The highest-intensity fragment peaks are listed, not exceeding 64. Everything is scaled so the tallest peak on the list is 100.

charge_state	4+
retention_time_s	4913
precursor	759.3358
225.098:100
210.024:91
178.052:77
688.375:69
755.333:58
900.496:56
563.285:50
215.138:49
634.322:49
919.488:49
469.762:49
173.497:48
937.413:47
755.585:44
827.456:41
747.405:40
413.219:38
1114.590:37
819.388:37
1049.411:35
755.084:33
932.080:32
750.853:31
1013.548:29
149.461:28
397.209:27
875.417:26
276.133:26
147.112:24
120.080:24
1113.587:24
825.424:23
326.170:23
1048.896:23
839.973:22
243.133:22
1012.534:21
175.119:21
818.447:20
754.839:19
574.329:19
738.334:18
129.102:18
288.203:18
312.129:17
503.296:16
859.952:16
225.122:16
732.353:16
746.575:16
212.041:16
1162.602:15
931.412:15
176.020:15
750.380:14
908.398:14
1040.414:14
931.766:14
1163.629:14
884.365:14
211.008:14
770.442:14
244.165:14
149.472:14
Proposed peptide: SHSANDSEEFFREDDSGADLHNATNLR
Confidence in the match: very likely
Modifications: none
Formula: C124H184N40O50
Theoretical neutral mass: 3033.3085 Da
Explained intensity: 33%
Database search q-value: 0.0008
Order taken from the database: S1-H2, A4-D19, T24-N25
Fragment annotation:
225.10 b2
688.38 y6
755.33 parent-NH3++++ isotope
469.76 y8++
937.41 y25+++
755.59 parent-NH3++++ 2nd isotope
413.22 y7++
755.08 parent-NH3++++
120.08 F immonium
825.42 y7
1048.90 b19++
175.12 y1
754.84 parent-H2O++++
574.33 y5
288.20 y2
312.13 b3
503.30 y4
908.40 y24+++
Likely also present: GAFQTGQGPLDAQVK, charge 2, m/z 758.89; its peaks: y1 147.11, b3 276.13, y7 770.44, y8 827.46, y10 1012.53, y11 1113.59

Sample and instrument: Organism: Mus musculus. Peptides were generated by digestion with trypsin. MS2 spectra: HCD, acquired on Orbitrap Fusion Lumos.